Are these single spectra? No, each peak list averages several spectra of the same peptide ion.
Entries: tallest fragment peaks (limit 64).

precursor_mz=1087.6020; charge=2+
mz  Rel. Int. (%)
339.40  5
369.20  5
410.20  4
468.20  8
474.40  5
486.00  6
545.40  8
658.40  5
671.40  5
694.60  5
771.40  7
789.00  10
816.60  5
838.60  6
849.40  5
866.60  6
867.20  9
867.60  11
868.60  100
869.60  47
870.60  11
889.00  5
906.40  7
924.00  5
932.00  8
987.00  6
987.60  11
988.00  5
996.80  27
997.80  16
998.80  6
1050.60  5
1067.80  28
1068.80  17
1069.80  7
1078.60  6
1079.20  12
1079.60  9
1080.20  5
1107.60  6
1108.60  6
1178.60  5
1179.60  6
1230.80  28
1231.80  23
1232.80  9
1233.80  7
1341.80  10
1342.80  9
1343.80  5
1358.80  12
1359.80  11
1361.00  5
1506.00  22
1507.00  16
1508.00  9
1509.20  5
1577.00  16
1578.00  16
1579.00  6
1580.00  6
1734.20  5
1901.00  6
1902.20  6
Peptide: ALQEGVAFQYAKPLLAAEVR - secure
Modifications: none
Molecular formula: C100H160N26O28
Calculated mass: 2173.1895 Da
Backbone bonds with an ion: 13 of 19
Interpreted peaks: 474.40 -> y4, 545.40 -> y5, 658.40 -> y6, 789.00 -> y14^2, 816.60 -> b8, 838.60 -> y15^2, 867.20 -> y16^2, 868.60 -> y8, 869.60 -> y8 isotope, 996.80 -> y9, 997.80 -> y9 isotope, 1067.80 -> y10, 1068.80 -> y10 isotope, 1078.60 -> parent-H2O^2, 1107.60 -> b10, 1178.60 -> b11, 1230.80 -> y11, 1231.80 -> y11 isotope, 1341.80 -> y12-NH3, 1342.80 -> y12-NH3 isotope, 1358.80 -> y12, 1359.80 -> y12 isotope, 1506.00 -> y13, 1507.00 -> y13 isotope, 1577.00 -> y14, 1578.00 -> y14 isotope, 1901.00 -> b18, 1902.20 -> b18 isotope

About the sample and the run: The sample under study is from Danio rerio. Acquired with CID fragmentation. Fragment masses are of low resolution, good to about 0.5 m/z.